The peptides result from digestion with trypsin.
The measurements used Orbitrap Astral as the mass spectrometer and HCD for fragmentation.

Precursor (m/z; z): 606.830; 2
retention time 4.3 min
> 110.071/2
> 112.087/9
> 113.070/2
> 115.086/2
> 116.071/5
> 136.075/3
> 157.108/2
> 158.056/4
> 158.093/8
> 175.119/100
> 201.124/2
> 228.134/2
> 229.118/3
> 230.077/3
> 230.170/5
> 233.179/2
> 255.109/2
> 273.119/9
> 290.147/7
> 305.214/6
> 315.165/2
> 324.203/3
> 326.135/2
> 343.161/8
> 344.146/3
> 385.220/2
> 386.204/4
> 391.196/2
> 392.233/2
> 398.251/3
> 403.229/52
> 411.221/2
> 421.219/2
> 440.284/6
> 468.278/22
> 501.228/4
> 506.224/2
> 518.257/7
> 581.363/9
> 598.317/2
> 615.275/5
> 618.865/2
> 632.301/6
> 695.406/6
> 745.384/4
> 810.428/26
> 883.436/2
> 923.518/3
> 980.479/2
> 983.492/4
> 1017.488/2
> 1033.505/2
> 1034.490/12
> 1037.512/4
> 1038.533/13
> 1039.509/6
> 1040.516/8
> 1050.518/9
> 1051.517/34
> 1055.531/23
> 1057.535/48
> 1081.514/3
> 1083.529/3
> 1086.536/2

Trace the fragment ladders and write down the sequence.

From precursor m/z 606.830 and charge 2+, the neutral mass comes to 1211.645 Da.

For the y series, read from the C-terminus and start from water plus a proton (19.018):
y1 175.119: +156.101 = R
y2 290.147: +115.028 = D
y3 403.229: +113.082 = L/I
y4 518.257: +115.028 = D
y5 632.301: +114.044 = N
y6 745.384: +113.083 = L/I
Remaining mass between the last y ion and MH+: 467.27 = Y with the terminal +304.21

With a proton (1.007) as the starting point, the b ladder from the N-terminus reads:
b1 468.278: +467.271 = Y with the terminal +304.21
b2 581.363: +113.085 = L/I
b3 695.406: +114.043 = N
b4 810.428: +115.022 = D
b5 923.518: +113.090 = L/I
b6 1038.533: +115.015 = D
How far from the last b ion to MH+ minus water? 156.11 = R

The peptide that matches is (tmtpro)-YLNDLDR, with a calculated mass of 1211.647 Da. Note that the steps do not separate L from I.

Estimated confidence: near certain, 99%
Interpreted peaks: 175.12 -> y(1) | 290.15 -> y(2) | 403.23 -> y(3) | 518.26 -> y(4) | 632.30 -> y(5) | 745.38 -> y(6) | 468.28 -> b(1) | 581.36 -> b(2) | 695.41 -> b(3) | 810.43 -> b(4) | 923.52 -> b(5) | 1038.53 -> b(6) | 157.11 -> y(1)-H2O | 158.09 -> y(1)-NH3 | 273.12 -> y(2)-NH3 | 385.22 -> y(3)-H2O | 386.20 -> y(3)-NH3 | 501.23 -> y(4)-NH3 | 615.28 -> y(5)-NH3 | 440.28 -> a(1) | 598.32 -> prec-NH3^2 | 201.12 -> DL-CO internal | 228.13 -> LN internal | 229.12 -> DL internal | 230.08 -> ND internal | 343.16 -> LND internal | 344.15 -> DLD internal | 112.09 -> imm. R-NH3 | 136.08 -> imm. Y | 305.21 -> cleaved tag